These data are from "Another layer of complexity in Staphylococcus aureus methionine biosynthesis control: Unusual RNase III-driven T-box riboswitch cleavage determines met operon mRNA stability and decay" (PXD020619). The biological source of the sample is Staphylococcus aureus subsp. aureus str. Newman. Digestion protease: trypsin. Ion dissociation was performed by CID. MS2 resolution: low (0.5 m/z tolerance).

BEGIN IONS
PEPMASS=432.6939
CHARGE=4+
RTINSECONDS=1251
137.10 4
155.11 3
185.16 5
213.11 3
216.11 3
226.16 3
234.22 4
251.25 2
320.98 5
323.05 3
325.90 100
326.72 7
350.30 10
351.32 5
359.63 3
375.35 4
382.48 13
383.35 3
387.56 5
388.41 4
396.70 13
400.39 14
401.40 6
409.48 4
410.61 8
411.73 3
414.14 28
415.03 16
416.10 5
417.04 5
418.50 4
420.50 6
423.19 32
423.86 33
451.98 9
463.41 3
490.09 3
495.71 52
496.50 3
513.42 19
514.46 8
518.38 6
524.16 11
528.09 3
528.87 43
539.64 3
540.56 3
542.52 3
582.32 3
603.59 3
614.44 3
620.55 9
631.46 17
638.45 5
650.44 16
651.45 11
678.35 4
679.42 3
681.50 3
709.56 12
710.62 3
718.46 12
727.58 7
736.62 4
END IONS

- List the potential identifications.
  GSVMNPNDHPHGGGEGR(+10.01), 0.99

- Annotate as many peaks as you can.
  y1 +R(+10.01) = 185.16, y12 2+ = 620.55, y12 3+ = 414.14, y13 3+ +N = 451.98, y14 3+ +M = 495.71, y15 3+ +V = 528.87, y6-H2O = 524.16, b3-H2O = 226.16, a3 = 216.11